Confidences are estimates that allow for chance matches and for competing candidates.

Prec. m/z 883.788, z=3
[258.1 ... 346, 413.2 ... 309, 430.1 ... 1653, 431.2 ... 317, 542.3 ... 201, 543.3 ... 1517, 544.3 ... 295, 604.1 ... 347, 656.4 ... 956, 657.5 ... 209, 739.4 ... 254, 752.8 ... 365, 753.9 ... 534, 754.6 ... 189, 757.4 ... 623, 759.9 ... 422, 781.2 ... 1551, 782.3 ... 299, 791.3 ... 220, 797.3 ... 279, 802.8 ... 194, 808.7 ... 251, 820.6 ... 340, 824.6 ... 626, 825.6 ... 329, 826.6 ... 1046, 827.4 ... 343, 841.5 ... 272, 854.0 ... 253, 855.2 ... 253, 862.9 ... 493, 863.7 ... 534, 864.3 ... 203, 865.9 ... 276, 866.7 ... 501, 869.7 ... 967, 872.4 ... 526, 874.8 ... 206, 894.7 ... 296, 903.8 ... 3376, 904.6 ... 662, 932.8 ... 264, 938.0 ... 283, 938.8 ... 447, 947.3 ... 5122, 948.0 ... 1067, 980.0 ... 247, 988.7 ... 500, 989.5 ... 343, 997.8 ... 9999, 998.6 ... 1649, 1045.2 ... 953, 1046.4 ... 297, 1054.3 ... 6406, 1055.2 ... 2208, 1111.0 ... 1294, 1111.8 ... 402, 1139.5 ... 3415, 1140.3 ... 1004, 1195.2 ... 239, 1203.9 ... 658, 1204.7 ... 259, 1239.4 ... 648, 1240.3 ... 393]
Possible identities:
1. [+43.0058]-EAEGLLTSGTSGPSINRELLEHAPK	0.90
Modified residues: carbamylation on the N-terminus | Chemical formula: C112H185N33O41 | Matched intensity: 66% | Cleavages seen: 9 of 24 | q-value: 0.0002 | From protein: Probable 2-ketogluconate reductase (yvcT, O32264) | Location: 45-69 | Protein's organism: Bacillus subtilis | Precursor neutral mass: 2648.342 Da
Ions assigned:
781.2  y14(2+)
824.6  y15(2+)
903.8  y17(2+)
947.3  y18(2+)
997.8  y19(2+)
1054.3  y20(2+)
1111.0  y21(2+)
1139.5  y22(2+)
1239.4  y24(2+)
430.1  b4
543.3  b5
656.4  b6
757.4  b7
1045.2  y20-H2O(2+)
739.4  b7-H2O
826.6  y24(3+) or b8-H2O
431.2  b4 13C
544.3  b5 13C
657.5  b6 13C

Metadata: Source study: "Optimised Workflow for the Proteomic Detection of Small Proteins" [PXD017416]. organism=Bacillus subtilis subsp. subtilis str. 168. The sample: strain: 168 trp+; material: cells; extract: Lys-C digest; method: LTQ Orbitrap Elite, CID. Frag. method: CID. Expect fragment mass errors of up to 0.5 m/z.